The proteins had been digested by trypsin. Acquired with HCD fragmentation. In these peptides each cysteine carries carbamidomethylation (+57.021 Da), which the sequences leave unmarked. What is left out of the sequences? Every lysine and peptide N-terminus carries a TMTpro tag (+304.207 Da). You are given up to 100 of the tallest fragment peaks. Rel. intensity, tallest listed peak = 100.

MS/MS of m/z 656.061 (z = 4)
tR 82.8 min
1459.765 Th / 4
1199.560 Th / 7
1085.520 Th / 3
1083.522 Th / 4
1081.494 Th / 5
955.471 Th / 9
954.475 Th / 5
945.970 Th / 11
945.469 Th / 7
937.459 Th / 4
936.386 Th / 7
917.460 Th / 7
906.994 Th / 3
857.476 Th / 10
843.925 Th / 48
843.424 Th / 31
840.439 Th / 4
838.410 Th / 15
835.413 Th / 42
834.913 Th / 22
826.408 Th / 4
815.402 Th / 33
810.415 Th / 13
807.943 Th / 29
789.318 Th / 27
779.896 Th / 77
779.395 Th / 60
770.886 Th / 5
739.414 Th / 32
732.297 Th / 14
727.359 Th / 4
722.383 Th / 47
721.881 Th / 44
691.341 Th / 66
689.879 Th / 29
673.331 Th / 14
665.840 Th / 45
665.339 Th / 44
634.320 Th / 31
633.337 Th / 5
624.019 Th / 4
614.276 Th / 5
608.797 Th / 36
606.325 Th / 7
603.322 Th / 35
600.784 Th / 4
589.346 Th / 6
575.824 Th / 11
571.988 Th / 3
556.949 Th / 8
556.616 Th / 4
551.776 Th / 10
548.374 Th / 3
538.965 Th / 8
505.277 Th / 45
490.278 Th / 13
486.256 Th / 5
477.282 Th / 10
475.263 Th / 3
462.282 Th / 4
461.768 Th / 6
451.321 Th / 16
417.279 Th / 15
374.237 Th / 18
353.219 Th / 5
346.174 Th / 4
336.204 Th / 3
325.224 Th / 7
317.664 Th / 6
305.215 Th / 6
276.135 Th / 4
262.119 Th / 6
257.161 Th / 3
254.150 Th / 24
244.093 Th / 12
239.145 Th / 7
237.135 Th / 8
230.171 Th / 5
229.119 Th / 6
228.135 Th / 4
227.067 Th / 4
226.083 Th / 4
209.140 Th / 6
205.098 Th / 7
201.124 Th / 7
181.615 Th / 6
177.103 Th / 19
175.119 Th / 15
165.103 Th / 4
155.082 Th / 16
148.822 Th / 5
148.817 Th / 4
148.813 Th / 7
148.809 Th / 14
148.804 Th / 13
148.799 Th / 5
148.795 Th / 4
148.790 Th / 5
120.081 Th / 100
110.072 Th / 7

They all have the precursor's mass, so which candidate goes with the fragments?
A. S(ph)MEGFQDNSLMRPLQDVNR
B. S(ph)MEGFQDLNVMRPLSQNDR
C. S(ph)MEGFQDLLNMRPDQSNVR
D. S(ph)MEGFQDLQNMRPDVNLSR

Option: C; peptide: S(ph)MEGFQDLLNMRPDQSNVR. Matching the b and y ions to the spectrum gives 8 for A, 9 for B, 15 for C and 9 for D.

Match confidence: firm
Annotated peaks: 120.081: imm F, 175.119: y1, 177.103: internal GF-CO, 201.124: internal DL-CO, 205.098: internal GF, 228.135: internal LN, 229.119: internal DL, 244.093: internal QD, 257.161: y2-NH3, 276.135: internal FQ, 305.215: cleaved tag, 475.263: y4, 486.256: y8++, 505.277: b2-H3PO4, 551.776: y9++, 603.322: y5, 608.797: y10++, 634.320: b3-H3PO4, 665.339: y11++, 665.840: y11++ 13C, 691.341: b4-H3PO4, 721.881: y12++, 722.383: y12++ 13C, 732.297: b3, 770.886: y13-NH3++, 779.395: y13++, 779.896: y13++ 13C, 789.318: b4, 815.402: y7, 834.913: y14-NH3++, 835.413: y14-NH3++ 13C, 838.410: b5-H3PO4, 843.424: y14++, 843.925: y14++ 13C, 936.386: b5, 945.469: y16++, 945.970: y16++ 13C, 954.475: y8-NH3, 1081.494: b7-H3PO4, 1085.520: y9-NH3, 1199.560: y10-NH3